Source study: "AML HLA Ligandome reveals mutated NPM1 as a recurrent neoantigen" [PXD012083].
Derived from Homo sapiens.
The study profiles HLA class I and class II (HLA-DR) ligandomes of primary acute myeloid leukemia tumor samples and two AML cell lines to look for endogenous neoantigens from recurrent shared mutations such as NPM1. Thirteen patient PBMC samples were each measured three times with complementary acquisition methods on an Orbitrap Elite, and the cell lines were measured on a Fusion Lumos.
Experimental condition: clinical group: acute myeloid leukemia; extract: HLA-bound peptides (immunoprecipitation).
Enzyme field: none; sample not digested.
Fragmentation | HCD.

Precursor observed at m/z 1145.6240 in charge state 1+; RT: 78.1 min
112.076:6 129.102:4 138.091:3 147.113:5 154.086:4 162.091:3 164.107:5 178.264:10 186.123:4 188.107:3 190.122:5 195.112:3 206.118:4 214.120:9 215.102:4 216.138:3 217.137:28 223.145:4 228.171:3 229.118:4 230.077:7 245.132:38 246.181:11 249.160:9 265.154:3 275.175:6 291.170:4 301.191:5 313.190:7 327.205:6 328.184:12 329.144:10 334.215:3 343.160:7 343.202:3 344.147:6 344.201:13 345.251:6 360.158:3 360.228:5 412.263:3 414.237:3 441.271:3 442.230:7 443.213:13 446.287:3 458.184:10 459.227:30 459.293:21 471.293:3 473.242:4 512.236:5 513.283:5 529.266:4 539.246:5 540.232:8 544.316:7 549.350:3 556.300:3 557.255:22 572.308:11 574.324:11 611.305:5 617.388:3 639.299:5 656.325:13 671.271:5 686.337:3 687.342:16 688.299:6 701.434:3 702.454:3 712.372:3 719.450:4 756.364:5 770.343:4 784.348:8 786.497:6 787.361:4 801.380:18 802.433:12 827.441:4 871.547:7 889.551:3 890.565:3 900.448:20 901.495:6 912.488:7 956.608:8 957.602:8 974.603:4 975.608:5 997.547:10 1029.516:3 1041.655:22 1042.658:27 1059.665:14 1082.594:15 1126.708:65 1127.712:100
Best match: MIVDLDNVVK
How sure: 99%
Mods: none | Chemical formula: C50H88N12O16S | Error: +0.5 ppm | Explained intensity: 38% | Cleavages seen: 8 of 9 | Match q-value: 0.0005 | Organism: Homo sapiens | Residues the ladder does not order: M1-I2
Fragment ions: 129.10 = y1-H2O+ | 147.11 = y1+ | 217.14 = a2+ | 228.17 = y2-H2O+ | 245.13 = b2+ | 246.18 = y2+ | 313.19 = int(NVV) | 328.18 = int(IVD) | 329.14 = int(DNV) | 343.16 = int(LDN) | 344.15 = int(DLD) | 344.20 = b3+ | 345.25 = y3+ | 441.27 = int(IVDL) | 442.23 = int(LDNV) | 443.21 = int(VDLD) | 459.23 = b4+ | 459.29 = y4+ | 544.32 = a5+ | 556.30 = y5-H2O+ | 572.31 = b5+ | 574.32 = y5+ | 687.34 = b6+ | 784.35 = b7-NH3+ | 801.38 = b7+ | 802.43 = y7+ | 900.45 = b8+ | 901.50 = y8+ | 997.55 = y9-NH3+